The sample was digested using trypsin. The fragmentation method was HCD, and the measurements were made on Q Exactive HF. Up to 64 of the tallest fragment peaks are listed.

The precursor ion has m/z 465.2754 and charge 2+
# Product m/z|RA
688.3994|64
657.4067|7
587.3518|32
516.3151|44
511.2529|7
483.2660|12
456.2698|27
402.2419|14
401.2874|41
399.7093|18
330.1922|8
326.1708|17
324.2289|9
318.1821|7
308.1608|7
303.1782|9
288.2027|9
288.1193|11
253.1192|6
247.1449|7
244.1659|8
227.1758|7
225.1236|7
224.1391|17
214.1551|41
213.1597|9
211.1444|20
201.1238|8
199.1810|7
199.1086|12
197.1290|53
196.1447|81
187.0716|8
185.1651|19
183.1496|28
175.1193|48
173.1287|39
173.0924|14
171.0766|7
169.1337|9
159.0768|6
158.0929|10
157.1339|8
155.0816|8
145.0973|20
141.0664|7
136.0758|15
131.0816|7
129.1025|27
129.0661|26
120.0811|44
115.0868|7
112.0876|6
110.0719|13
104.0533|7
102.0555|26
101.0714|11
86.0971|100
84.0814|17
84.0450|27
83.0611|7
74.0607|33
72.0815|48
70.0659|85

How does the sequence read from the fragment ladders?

The precursor appears at m/z 465.2754 with charge 2+; its neutral mass is 928.536 Da.

y fragments, read from the C-terminus, starting with one water and one proton (19.018):
y1 175.1193: +156.1015 = R
y2 288.2027: +113.0834 = L/I
y3 401.2874: +113.0847 = L/I
y4 516.3151: +115.0277 = D
y5 587.3518: +71.0367 = A
y6 688.3994: +101.0476 = T
How far from the last y ion to MH+? 241.14 = a gap consistent with L/I + Q

Combined: [241.14 Da]TADLLR. These steps give only the mass of each gap. Any L could be I.

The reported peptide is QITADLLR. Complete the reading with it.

241.14: QI, 241.143 by calculation
Total: 928.534 Da calculated, 928.536 Da from the precursor.

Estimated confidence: firm, 99%
What each peak is:
ion	m/z
imm(T)	74.0607
imm(Q-NH3)	84.0450
imm(L/I)	86.0971
a1	101.0714
imm(R-NH3)	112.0876
y1-NH3	158.0929
y1	175.1193
a2	214.1551
b2-H2O	224.1391
b2-NH3	225.1236
int TAD	288.1193
y2	288.2027
b3-NH3	326.1708
y3	401.2874
precursor-H2O++	456.2698
b5-H2O	511.2529
y4	516.3151
y5	587.3518
y6	688.3994